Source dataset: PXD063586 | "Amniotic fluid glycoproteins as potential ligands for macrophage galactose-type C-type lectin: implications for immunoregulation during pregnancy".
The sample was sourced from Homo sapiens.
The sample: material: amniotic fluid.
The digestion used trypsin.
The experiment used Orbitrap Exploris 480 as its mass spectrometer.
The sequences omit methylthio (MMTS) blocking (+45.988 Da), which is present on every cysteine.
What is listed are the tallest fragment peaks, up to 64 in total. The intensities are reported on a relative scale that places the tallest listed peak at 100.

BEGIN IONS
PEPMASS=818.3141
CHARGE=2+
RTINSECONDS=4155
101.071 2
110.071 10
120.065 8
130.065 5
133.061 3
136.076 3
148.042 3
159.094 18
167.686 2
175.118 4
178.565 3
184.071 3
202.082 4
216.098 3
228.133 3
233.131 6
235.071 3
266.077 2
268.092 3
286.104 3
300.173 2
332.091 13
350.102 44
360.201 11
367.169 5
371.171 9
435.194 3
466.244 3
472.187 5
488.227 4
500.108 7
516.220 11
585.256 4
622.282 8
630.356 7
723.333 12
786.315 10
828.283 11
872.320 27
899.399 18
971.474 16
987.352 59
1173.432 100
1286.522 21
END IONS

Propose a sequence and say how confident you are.
DSM(+15.99)IWDCTCIGAGR
ID confidence: 90%
Lower-ranked matches: none

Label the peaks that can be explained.
159.094	imm(W)
175.118	y_1
286.104	b_3-CH4SO
300.173	int IW
332.091	b_3-H2O
350.102	b_3
360.201	y_4
622.282	y_6
723.333	y_7
786.315	parent-CH4SO++
872.320	y_8
987.352	y_9
1173.432	y_10
1286.522	y_11

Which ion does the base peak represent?
What appears at m/z 1173.432 is y_10, namely the last 10 residues (WDCTCIGAGR), charge 1+.